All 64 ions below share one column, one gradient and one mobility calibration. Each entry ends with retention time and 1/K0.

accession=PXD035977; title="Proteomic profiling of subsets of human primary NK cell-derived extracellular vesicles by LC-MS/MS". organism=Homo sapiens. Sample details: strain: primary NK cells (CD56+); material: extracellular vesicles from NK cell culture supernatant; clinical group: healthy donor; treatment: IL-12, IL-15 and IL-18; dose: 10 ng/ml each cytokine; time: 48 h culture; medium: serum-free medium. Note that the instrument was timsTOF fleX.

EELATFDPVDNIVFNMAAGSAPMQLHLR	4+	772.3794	58.4	1.017
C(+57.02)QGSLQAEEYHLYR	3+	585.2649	17.9	0.878
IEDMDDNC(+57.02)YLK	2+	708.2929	20.6	0.999
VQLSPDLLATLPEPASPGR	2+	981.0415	44.9	1.185
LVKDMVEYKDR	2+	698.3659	10.5	1.016
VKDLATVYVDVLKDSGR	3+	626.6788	28.2	0.928
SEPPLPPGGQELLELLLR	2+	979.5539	61.6	1.190
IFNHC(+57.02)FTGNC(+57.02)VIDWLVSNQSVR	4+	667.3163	47.2	0.903
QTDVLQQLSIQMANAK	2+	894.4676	39.1	1.127
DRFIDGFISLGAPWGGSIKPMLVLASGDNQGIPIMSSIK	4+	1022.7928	60.7	1.219
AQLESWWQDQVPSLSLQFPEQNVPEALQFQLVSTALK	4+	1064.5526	62.8	1.231
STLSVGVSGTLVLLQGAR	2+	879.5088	45.4	1.250
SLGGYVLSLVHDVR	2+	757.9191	42.4	1.116
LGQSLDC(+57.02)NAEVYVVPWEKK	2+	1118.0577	32.7	1.259
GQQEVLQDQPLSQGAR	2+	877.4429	18.6	1.087
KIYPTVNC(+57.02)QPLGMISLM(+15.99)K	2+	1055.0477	32.6	1.242
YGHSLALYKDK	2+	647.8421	9.8	0.999
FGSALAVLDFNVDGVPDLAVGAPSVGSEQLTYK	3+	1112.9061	58.7	1.267
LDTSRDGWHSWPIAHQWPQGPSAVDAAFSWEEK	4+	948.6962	45.1	1.133
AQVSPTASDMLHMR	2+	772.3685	20.4	1.078
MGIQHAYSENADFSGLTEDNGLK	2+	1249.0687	28.3	1.273
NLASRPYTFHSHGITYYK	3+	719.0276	15.5	0.981
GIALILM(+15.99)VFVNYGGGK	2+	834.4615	31.5	1.156
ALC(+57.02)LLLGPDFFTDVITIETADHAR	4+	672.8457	61.3	0.935
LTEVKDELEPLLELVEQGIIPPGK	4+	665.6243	60.2	0.953
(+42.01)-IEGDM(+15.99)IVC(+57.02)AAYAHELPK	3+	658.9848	32.2	0.980
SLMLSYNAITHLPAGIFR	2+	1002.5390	48.1	1.275
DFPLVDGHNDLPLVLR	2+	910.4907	47.5	1.203
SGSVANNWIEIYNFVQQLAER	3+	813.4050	63.2	1.012
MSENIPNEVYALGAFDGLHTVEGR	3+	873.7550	44.7	1.134
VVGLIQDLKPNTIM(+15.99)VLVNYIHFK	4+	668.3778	54.3	0.956
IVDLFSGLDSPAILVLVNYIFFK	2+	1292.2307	65.8	1.276
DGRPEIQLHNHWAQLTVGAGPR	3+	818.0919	24.7	0.980
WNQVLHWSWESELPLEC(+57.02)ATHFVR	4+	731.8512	48.4	0.967
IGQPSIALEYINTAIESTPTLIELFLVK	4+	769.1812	65.6	1.000
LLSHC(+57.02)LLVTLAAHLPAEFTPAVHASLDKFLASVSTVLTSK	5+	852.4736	63.0	1.108
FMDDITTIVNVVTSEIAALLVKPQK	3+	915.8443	65.7	1.165
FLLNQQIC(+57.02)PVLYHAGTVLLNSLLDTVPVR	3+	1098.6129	65.2	1.108
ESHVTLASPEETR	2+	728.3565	11.1	1.008
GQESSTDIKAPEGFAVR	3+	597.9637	19.9	0.864
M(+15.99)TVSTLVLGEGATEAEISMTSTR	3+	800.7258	39.5	1.065
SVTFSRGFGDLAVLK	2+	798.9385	31.1	1.088
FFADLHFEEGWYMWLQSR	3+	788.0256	56.7	1.015
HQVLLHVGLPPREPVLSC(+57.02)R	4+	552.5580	24.4	0.902
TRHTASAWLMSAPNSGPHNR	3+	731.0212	11.9	0.988
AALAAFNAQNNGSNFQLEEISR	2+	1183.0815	35.5	1.270
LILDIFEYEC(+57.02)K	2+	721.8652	47.7	1.037
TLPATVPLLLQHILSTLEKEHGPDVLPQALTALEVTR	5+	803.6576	63.1	1.059
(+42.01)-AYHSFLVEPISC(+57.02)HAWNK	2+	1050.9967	34.6	1.228
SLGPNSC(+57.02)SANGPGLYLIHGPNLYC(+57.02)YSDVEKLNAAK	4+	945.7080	38.7	1.100
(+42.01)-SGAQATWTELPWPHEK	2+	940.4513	31.6	1.188
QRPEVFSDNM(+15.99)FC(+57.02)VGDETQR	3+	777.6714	24.2	0.916
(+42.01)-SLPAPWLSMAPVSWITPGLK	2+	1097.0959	61.0	1.254
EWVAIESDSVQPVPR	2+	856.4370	30.6	1.107
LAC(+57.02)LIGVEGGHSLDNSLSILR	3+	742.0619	41.0	1.039
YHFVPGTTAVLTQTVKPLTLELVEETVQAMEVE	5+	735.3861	62.6	1.016
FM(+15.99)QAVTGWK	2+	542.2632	17.3	0.858
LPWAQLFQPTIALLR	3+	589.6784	59.7	0.871
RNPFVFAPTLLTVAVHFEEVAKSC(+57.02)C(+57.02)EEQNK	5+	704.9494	55.0	0.986
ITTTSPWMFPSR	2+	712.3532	32.4	0.986
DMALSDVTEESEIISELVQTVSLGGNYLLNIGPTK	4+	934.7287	65.7	1.138
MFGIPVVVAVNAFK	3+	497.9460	54.1	0.860
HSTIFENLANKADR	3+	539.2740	17.1	0.870
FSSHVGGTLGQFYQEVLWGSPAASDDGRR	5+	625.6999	41.5	0.913